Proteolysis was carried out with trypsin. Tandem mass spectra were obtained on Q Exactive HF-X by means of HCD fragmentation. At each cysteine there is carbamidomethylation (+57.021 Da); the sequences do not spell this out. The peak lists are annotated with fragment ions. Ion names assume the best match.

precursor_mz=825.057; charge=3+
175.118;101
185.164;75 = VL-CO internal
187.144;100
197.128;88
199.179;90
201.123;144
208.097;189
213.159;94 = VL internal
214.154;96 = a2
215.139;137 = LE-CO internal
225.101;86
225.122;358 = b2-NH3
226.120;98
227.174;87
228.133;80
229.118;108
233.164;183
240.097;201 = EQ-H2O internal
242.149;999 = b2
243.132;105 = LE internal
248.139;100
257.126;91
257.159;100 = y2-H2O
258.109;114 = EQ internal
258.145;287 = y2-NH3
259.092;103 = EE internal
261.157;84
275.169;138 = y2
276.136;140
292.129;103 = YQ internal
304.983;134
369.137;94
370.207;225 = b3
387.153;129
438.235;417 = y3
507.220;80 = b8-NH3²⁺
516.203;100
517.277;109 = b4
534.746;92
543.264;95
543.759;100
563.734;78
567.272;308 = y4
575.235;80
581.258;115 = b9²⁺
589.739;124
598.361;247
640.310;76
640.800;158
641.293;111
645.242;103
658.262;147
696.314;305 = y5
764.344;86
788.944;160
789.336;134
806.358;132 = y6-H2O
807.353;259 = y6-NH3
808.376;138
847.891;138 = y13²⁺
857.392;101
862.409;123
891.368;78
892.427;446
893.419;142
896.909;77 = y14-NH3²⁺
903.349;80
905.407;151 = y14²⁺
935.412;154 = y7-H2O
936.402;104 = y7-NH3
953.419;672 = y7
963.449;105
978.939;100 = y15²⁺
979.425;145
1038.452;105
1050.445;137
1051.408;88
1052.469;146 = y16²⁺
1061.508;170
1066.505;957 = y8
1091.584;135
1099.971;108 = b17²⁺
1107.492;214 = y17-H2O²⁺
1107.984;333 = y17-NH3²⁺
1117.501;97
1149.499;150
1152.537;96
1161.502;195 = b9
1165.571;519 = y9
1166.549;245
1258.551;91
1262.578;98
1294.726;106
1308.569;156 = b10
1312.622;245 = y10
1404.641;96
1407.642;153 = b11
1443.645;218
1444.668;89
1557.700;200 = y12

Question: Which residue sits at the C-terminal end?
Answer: Residue: lysine (K).

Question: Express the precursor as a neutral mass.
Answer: Neutral mass = 3 × (m/z − 1.00728) = 2472.149 Da.

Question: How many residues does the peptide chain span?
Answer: 19 residues in total.

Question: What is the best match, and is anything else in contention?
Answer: {"LQQFFN(deam)HNMFVLEQEEYQK": "95%"}

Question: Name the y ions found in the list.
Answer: y2, y3, y4, y5, y7, y8, y9, y10, y12, y13, y14, y15 and y16.

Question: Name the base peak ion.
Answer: mz=242.149; ion=b2; description=the first 2 residues (LQ), charge 1+